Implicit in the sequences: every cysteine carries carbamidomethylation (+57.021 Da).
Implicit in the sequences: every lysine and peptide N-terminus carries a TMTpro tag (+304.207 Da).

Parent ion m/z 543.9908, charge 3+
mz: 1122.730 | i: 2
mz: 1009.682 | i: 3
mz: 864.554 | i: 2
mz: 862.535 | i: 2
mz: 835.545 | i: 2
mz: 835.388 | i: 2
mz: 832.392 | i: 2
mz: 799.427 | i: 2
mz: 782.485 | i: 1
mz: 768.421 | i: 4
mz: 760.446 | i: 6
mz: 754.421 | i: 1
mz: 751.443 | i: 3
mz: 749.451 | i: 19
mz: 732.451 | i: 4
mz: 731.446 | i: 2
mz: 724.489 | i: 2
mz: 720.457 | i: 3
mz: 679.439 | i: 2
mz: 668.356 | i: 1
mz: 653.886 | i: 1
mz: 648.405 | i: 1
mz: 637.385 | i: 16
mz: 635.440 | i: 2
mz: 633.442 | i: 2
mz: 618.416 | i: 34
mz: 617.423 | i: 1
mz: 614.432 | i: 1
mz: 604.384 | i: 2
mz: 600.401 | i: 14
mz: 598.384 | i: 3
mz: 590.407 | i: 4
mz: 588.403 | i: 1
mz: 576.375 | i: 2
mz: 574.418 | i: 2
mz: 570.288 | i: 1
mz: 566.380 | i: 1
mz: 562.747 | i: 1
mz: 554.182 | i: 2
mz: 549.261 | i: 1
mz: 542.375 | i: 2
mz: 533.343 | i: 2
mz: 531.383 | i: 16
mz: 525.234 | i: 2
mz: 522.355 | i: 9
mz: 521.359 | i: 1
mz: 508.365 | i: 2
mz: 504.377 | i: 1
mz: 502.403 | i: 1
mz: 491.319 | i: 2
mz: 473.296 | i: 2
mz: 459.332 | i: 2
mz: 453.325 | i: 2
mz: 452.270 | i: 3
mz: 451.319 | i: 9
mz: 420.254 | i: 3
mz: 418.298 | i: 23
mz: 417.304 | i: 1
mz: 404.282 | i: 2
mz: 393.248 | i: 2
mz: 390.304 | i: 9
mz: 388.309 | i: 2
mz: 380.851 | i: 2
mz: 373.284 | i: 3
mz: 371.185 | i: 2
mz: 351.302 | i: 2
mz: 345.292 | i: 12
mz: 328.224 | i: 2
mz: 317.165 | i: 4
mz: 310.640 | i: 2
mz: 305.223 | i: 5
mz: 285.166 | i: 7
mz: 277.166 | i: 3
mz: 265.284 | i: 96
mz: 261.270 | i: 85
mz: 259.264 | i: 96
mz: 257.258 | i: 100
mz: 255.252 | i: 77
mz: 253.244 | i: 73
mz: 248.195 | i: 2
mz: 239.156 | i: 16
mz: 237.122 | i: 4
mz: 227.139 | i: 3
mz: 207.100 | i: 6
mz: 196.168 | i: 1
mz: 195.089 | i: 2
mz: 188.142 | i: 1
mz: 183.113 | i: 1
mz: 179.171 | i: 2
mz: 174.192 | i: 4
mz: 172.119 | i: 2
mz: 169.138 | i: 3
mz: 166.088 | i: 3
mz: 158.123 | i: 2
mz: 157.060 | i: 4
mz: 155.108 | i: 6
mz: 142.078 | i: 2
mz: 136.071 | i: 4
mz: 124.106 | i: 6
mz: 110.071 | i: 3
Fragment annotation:
a1 390.304
b1 418.298
y1 451.319
y2 522.355
b2 531.383
b3-H2O 600.401
b3 618.416
y3 637.385
b4-H2O 731.446
b4 749.451
y4 768.421
b5 862.535
Top candidate: LLSMLMDAK
Chance of being right: 99%
Modified residues: only the fixed ones; Formula: C60[13C]14H130N12[15N]4O19S2; Theoretical neutral mass: 1628.9491 Da; Share of listed intensity explained: 17%; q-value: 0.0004; Order taken from the database: none

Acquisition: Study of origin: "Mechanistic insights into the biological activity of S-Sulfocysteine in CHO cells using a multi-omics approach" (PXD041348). Organism: Cricetulus griseus. The sample: run type: fraction series; strain: CHO-K1 GS; material: cells; extract: tryptic peptides, high pH reversed-phase fraction; fraction: fraction 4. Proteins were digested with trypsin. Spectra from timsTOF Pro.